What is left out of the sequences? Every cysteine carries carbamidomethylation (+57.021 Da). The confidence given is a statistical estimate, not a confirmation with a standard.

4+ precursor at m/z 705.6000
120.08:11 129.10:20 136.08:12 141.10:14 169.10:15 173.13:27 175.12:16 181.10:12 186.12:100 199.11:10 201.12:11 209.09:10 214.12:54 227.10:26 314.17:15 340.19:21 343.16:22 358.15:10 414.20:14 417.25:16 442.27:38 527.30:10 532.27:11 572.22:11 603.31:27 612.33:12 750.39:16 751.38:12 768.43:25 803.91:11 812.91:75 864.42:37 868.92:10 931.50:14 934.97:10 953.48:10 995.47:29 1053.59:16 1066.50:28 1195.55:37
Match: QPPELIGAM(ox)LEPTDEEPKEEKPPTK (possible)
Matched peaks: 129.10 [y1-H2O], 209.09 [b2-NH3], 340.19 [PEL internal], 442.27 [y4], 527.30 [y9^2], 572.22 [PTDEE internal], 612.33 [PKEEK internal], 803.91 [y14-H2O^2], 812.91 [y14^2], 868.92 [y15-NH3^2], 953.48 [b9], 1053.59 [y9]

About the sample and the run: Organism: Homo sapiens. Fragmentation mode: HCD.